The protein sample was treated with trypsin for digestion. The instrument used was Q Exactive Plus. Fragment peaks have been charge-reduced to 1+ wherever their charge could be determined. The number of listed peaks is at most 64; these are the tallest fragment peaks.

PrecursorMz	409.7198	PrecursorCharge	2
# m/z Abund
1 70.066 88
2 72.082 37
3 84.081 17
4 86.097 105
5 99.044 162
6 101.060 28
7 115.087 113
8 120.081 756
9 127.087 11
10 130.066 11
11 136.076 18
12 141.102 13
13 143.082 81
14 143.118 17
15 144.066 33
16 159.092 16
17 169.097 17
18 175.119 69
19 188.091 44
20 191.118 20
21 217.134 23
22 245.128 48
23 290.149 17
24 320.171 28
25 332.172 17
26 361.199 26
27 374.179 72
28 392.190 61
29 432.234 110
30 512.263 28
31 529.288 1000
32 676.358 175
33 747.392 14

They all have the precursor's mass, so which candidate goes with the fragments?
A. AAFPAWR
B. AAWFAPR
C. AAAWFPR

Select A (AAFPAWR).

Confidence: secure, 99%
Peak labels: imm P at 70.066, a2 at 115.087, imm F at 120.081, internal PA-CO at 141.102, b2 at 143.082, imm W at 159.092, internal PA at 169.097, y1 at 175.119, internal FP-CO at 217.134, internal FP at 245.128, b3 at 290.149, y2 at 361.199, y3 at 432.234, y4-NH3 at 512.263, y4 at 529.288, y5 at 676.358, y6 at 747.392